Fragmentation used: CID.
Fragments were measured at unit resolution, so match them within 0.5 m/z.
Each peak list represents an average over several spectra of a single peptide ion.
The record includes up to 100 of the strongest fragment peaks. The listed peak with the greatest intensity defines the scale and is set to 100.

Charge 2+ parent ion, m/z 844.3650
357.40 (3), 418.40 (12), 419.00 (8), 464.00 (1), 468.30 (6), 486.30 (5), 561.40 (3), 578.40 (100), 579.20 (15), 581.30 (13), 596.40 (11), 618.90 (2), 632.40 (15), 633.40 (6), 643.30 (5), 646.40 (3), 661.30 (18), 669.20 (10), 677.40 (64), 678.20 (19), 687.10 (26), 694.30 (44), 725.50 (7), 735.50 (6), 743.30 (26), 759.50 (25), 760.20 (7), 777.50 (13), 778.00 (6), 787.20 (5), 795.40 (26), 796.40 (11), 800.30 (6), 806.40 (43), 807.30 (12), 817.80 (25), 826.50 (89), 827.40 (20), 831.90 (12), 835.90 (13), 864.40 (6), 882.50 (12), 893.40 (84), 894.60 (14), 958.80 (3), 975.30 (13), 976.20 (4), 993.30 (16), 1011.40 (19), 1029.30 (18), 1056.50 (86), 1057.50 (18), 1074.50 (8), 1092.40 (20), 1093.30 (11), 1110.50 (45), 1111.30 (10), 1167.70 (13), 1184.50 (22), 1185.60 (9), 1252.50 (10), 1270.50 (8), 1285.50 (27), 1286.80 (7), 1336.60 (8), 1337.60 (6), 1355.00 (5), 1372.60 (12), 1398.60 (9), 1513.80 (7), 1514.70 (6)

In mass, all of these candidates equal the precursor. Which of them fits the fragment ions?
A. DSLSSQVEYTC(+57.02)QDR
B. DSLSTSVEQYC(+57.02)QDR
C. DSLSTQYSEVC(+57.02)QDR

Candidate C, DSLSTQYSEVC(+57.02)QDR.

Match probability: 0.99
What each peak is:
| m/z | ion |
|---|---|
| 418.40 | y(3) |
| 486.30 | b(5)-H2O |
| 561.40 | y(4)-NH3 |
| 578.40 | y(4) |
| 632.40 | b(6) |
| 633.40 | b(6) 13C |
| 643.30 | y(10) 2+ |
| 677.40 | y(5) |
| 687.10 | y(11) 2+ |
| 743.30 | y(12) 2+ |
| 778.00 | y(13)-H2O 2+ |
| 795.40 | b(7) |
| 796.40 | b(7) 13C |
| 806.40 | y(6) |
| 807.30 | y(6) 13C |
| 864.40 | b(8)-H2O |
| 882.50 | b(8) |
| 893.40 | y(7) |
| 894.60 | y(7) 13C |
| 1011.40 | b(9) |
| 1056.50 | y(8) |
| 1057.50 | y(8) 13C |
| 1110.50 | b(10) |
| 1111.30 | b(10) 13C |
| 1184.50 | y(9) |
| 1185.60 | y(9) 13C |
| 1252.50 | b(11)-H2O |
| 1270.50 | b(11) |
| 1285.50 | y(10) |
| 1372.60 | y(11) |
| 1398.60 | b(12) |
| 1513.80 | b(13) |
| 1514.70 | b(13) 13C |